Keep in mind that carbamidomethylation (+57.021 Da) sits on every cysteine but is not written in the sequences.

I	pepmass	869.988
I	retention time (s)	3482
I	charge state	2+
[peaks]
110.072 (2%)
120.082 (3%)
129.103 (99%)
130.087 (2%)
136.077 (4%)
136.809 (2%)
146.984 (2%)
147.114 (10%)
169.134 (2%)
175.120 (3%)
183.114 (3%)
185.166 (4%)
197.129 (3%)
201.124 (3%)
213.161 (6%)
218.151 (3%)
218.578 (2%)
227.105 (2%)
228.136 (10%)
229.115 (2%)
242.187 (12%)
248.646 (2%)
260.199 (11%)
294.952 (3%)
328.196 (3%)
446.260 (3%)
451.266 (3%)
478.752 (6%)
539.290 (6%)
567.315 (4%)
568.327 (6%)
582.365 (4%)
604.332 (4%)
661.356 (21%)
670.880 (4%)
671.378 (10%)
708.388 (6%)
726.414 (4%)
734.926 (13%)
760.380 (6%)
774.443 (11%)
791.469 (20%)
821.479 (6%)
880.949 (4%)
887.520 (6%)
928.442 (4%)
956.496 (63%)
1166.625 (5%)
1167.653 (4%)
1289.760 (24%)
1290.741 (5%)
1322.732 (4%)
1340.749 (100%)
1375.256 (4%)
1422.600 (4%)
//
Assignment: (ac)-DIKPENLLLGSAGELK (very strong, 99%)
Share of listed intensity explained: 60%
Marked peaks:
* 1340.75 = y13+
* 129.10 = y1-H2O+
* 661.36 = y7+
* 791.47 = y15++
* 734.93 = y14++
* 242.19 = y2-H2O+
* 774.44 = y8+
* 260.20 = y2+
* 147.11 = y1+
* 887.52 = y9+
* 568.33 = b10++
* 604.33 = y6+
* 1322.73 = y13-H2O+
* 670.88 = y13++
* 567.32 = int(PENLL)
* 726.41 = y14-NH3++
* 446.26 = y4+
* 130.09 = y1-NH3+

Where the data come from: The sample was prepared from Homo sapiens. The digesting enzyme was trypsin. Precursor fragmentation: HCD.